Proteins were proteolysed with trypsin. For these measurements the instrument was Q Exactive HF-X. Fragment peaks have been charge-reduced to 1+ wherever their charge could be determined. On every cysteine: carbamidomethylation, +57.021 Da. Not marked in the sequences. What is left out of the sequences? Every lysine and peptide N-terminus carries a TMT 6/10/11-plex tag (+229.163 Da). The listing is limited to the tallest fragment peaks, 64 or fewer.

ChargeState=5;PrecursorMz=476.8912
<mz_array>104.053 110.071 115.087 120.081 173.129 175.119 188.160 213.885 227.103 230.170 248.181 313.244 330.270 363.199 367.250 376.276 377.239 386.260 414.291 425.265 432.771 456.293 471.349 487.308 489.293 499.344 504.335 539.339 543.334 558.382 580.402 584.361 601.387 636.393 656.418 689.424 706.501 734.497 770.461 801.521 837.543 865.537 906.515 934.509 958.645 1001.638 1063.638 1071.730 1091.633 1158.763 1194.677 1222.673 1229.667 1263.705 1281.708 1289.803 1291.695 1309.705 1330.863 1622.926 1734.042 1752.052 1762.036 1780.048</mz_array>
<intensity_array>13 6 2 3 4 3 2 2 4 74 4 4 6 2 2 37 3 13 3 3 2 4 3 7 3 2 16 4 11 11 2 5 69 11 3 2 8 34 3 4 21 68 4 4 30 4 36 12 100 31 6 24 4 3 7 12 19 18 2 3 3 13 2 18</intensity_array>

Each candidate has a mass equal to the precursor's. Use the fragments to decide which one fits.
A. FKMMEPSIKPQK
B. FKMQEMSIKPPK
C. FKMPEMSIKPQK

C
Ion matches (b and y): 12 for A, 4 for B and 14 for C.

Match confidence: 99%
Explained peaks:
376.276 y(1) +K
504.335 y(2) +Q
601.387 y(3) +P
958.645 y(4) +K
1071.730 y(5) +I
1158.763 y(6) +S
1289.803 y(7) +M
377.239 b(1) +F
734.497 b(2) +K
865.537 b(3) +M
1091.633 b(5) +PE
1222.673 b(6) +M
1309.705 b(7) +S
1780.048 b(9) +IK
487.308 y(2)-NH3
584.361 y(3)-NH3
1291.695 b(7)-H2O
1762.036 b(9)-H2O
706.501 a(2)
837.543 a(3)
1063.638 a(5)
1194.677 a(6)
1281.708 a(7)
1752.052 a(9)
227.103 internal PE
471.349 internal IK
558.382 internal SIK
689.424 internal MSIK
104.053 imm. M
120.081 imm. F
230.170 whole tag